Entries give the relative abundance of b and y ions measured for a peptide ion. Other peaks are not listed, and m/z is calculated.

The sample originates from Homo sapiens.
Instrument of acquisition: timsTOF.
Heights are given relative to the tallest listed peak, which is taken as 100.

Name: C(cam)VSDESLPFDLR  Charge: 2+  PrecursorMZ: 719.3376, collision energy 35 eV
m=347.138;h=44.4 <b3>
m=403.230;h=50.0 <y3>
m=462.165;h=42.7 <b4>
m=550.298;h=38.7 <y4>
m=591.208;h=83.9 <b5>
m=647.351;h=53.2 <y5>
m=678.240;h=100.0 <b6>
m=760.435;h=35.5 <y6>
m=791.324;h=56.4 <b7>
m=847.467;h=60.5 <y7>
m=976.510;h=52.4 <y8>
m=1178.569;h=70.2 <y10>

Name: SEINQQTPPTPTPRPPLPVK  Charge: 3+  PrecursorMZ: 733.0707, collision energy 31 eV
m=330.166;h=13.5 <b3>
m=343.234;h=6.1 <y3>
m=444.209;h=7.5 <b4>
m=452.292;h=22.1 <y8^2>
m=551.343;h=16.8 <y10^2>
m=572.267;h=36.7 <b5>
m=650.393;h=12.6 <y12^2>
m=698.919;h=100.0 <y13^2>
m=700.326;h=7.9 <b6>
m=749.443;h=37.2 <y14^2>
m=774.394;h=8.9 <b14^2>
m=801.374;h=9.5 <b7>
m=813.472;h=14.7 <y15^2>
m=877.502;h=17.4 <y16^2>
m=903.577;h=10.5 <y8>
m=934.523;h=41.1 <y17^2>

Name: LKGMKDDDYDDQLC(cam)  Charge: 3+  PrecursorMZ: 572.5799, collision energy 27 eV
m=242.186;h=58.0 <b2>
m=452.216;h=96.9 <b8^2>
m=591.261;h=100.0 <b10^2>
m=648.774;h=40.1 <b11^2>
m=712.804;h=70.4 <b12^2>
m=769.346;h=56.8 <b13^2>
m=903.424;h=27.1 <b8>
m=1066.487;h=24.7 <b9>
m=1424.600;h=21.0 <b12>

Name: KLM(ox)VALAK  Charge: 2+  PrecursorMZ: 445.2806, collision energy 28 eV
m=218.150;h=28.5 <y2>
m=242.186;h=30.1 <b2>
m=331.234;h=100.0 <y3>
m=389.222;h=32.0 <b3>
m=402.271;h=36.3 <y4>
m=488.290;h=85.5 <b4>
m=501.340;h=30.4 <y5>
m=559.327;h=53.5 <b5>
m=648.375;h=42.7 <y6>
m=672.411;h=51.4 <b6>
m=743.448;h=27.1 <b7>
m=761.459;h=61.3 <y7>

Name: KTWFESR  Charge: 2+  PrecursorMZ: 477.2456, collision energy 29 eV
m=230.150;h=7.4 <b2>
m=262.151;h=14.0 <y2>
m=391.194;h=14.1 <y3>
m=538.262;h=17.7 <y4>
m=692.340;h=6.8 <b5>
m=724.341;h=100.0 <y5>
m=825.389;h=43.9 <y6>

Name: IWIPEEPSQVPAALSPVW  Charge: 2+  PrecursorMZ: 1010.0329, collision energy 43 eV
m=300.171;h=70.8 <b2>
m=401.218;h=66.4 <y3>
m=413.255;h=62.0 <b3>
m=488.250;h=100.0 <y4>
m=601.334;h=78.8 <y5>
m=639.350;h=92.0 <b5>
m=672.372;h=64.6 <y6>
m=743.409;h=38.9 <y7>
m=768.393;h=49.6 <b6>
m=840.461;h=89.4 <y8>
m=865.445;h=57.5 <b7>
m=939.530;h=38.1 <y9>
m=1080.536;h=90.3 <b9>
m=1154.620;h=25.7 <y11>
m=1179.604;h=30.1 <b10>
m=1251.673;h=43.4 <y12>
m=1418.731;h=63.7 <b13>
m=1531.816;h=37.2 <b14>
m=1618.848;h=25.7 <b15>

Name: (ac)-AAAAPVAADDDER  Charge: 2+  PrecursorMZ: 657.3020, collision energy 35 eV
m=256.129;h=65.4 <b3>
m=304.162;h=79.1 <y2>
m=327.166;h=86.8 <b4>
m=419.188;h=40.1 <y3>
m=424.219;h=42.3 <b5>
m=534.215;h=59.9 <y4>
m=649.242;h=39.6 <y5>
m=720.279;h=50.0 <y6>
m=791.317;h=40.1 <y7>
m=890.385;h=41.2 <y8>
m=987.438;h=100.0 <y9>
m=1058.475;h=46.1 <y10>

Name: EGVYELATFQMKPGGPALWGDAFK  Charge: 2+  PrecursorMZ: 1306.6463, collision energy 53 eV
m=365.218;h=53.1 <y3>
m=537.267;h=83.7 <y5>
m=836.430;h=42.8 <y7>
m=1215.616;h=63.3 <y12>
m=1474.751;h=100.0 <y14>

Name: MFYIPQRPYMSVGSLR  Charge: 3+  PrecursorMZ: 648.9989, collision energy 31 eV
m=279.116;h=16.5 <b2>
m=432.257;h=36.0 <y4>
m=442.180;h=36.0 <b3>
m=555.264;h=28.3 <b4>
m=583.311;h=38.7 <y10^2>
m=618.357;h=18.2 <y6>
m=695.867;h=100.0 <y12^2>
m=752.409;h=27.3 <y13^2>
m=780.375;h=18.2 <b6>
m=833.940;h=91.3 <y14^2>
m=907.475;h=15.1 <y15^2>
m=1009.514;h=16.2 <y9>

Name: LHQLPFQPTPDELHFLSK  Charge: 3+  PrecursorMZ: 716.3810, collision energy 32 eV
m=251.150;h=34.4 <b2>
m=295.176;h=65.0 <b5^2>
m=379.209;h=36.5 <b3>
m=432.740;h=34.4 <b7^2>
m=492.293;h=98.4 <b4>
m=494.297;h=47.9 <y4>
m=494.759;h=74.2 <y8^2>
m=531.790;h=63.4 <b9^2>
m=543.285;h=75.8 <y9^2>
m=642.335;h=24.7 <y11^2>
m=702.351;h=39.3 <b12^2>
m=706.364;h=100.0 <y12^2>
m=736.414;h=30.1 <b6>
m=744.440;h=47.3 <y6>
m=864.473;h=30.1 <b7>
m=873.483;h=45.2 <y7>
m=884.967;h=29.0 <y15^2>
m=948.996;h=41.4 <y16^2>
m=988.510;h=38.2 <y8>
m=1062.573;h=18.8 <b9>
m=1085.563;h=28.5 <y9>
m=1159.626;h=26.3 <b10>
m=1283.663;h=33.9 <y11>

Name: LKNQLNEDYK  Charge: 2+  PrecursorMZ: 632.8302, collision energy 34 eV
m=242.186;h=54.0 <b2>
m=310.176;h=61.8 <y2>
m=356.229;h=34.5 <b3>
m=554.246;h=30.3 <y4>
m=597.372;h=91.5 <b5>
m=668.289;h=50.9 <y5>
m=781.373;h=19.4 <y6>
m=840.457;h=17.6 <b7>
m=909.431;h=47.9 <y7>
m=955.484;h=58.2 <b8>
m=1023.474;h=100.0 <y8>
m=1118.548;h=22.4 <b9>
m=1151.569;h=45.5 <y9>

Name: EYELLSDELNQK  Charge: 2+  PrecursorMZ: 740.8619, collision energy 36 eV
m=275.171;h=9.8 <y2>
m=293.113;h=26.6 <b2>
m=389.214;h=37.8 <y3>
m=422.156;h=47.2 <b3>
m=502.298;h=32.5 <y4>
m=535.240;h=49.0 <b4>
m=631.341;h=30.4 <y5>
m=648.324;h=23.8 <b5>
m=735.356;h=26.2 <b6>
m=746.368;h=37.4 <y6>
m=833.400;h=100.0 <y7>
m=850.383;h=24.8 <b7>
m=946.484;h=36.0 <y8>
m=1059.568;h=32.2 <y9>
m=1188.611;h=25.2 <y10>
m=1351.674;h=25.5 <y11>